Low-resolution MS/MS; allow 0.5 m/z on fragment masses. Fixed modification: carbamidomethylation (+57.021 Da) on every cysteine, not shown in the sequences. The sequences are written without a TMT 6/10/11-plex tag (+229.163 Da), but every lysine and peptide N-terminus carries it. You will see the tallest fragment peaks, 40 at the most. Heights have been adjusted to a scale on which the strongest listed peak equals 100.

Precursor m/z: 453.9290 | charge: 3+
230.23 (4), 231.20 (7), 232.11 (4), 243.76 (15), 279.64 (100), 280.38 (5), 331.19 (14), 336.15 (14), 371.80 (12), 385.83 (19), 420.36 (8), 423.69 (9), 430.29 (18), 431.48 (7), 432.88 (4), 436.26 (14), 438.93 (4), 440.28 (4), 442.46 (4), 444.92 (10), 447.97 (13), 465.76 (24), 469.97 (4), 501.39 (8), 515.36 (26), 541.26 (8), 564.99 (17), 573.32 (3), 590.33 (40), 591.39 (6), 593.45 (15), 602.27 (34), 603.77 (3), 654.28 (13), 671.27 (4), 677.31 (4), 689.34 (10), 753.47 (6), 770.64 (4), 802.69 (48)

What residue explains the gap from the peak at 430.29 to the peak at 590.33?
Delta = 160.04; match: cysteine (C) with carbamidomethylation (residue mass 160.03).

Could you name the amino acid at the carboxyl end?
It is arginine (R).

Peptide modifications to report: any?
No modification to report.

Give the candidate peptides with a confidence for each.
RGDLVCVVGR, probability 99%

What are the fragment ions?
y3 331.19
y4 430.29
y5 590.33
y6 689.34
b3^2+ 279.64
b4^2+ 336.15
b5^2+ 385.83
b6^2+ 465.76
b7^2+ 515.36
b8^2+ 564.99
b9^2+ 593.45
y5-NH3 573.32
b3-NH3 541.26
b4-NH3 654.28
b5-NH3 753.47
precursor-H2O^3+ 447.97
y4 isotope 431.48
y5 isotope 591.39

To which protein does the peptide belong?
Bile pigment transporter 1 (BPT1, P14772), residues 664 to 673.

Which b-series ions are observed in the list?
b3, b4, b5, b6, b7, b8 and b9.

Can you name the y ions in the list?
y3, y4, y5 and y6.

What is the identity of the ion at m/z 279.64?
For m/z 279.64, the assignment is b3^2+: the first 3 residues (RGD), charge 2+.